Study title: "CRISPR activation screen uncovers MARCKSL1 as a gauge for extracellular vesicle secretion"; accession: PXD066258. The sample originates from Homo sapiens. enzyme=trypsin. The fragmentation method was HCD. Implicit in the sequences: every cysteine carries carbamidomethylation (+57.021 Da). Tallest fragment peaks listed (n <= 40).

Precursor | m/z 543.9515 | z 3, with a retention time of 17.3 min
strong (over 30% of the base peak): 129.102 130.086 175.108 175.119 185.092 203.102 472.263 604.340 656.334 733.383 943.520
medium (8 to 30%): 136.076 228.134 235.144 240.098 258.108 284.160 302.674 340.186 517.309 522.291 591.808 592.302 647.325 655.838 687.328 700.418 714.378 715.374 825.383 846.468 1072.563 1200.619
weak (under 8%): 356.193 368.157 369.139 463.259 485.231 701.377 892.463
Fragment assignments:
y5 517.309
y6 +S 604.340
y6++ 302.674
y7 +E 733.383
y8 +L 846.468
y9 +P 943.520
y9++ 472.263
y10 +E 1072.563
y11 +Q 1200.619
y13++ +VQ 714.378
b2 +TT 203.102
b6 687.328
y1-H2O 129.102
y1-NH3 130.086
y7-H2O 715.374
y9-H2O++ 463.259
y11-H2O++ 591.808
y11-NH3++ 592.302
y12-H2O++ 655.838
y12-NH3++ 656.334
b2-H2O 185.092
b3-H2O 284.160
a2 175.108
int VQ 228.134
int QE-H2O 240.098
int QE 258.108
int EPL 340.186
int VQQ 356.193
int VQQE 485.231
Candidate: TTVQQEPLESGAKNK
Confidence: 0.99
Chemical formula: C68H116N20O26 | Calculated mass: 1628.8370 Da | Matched intensity: 80% | Bond coverage: 8 of 14 | From protein: YLP motif-containing protein 1 (YLPM1, P49750) | Taxon: Homo sapiens | Observed mass: 1628.833 Da | Stretches of unproven order: V3-Q4, G11-K15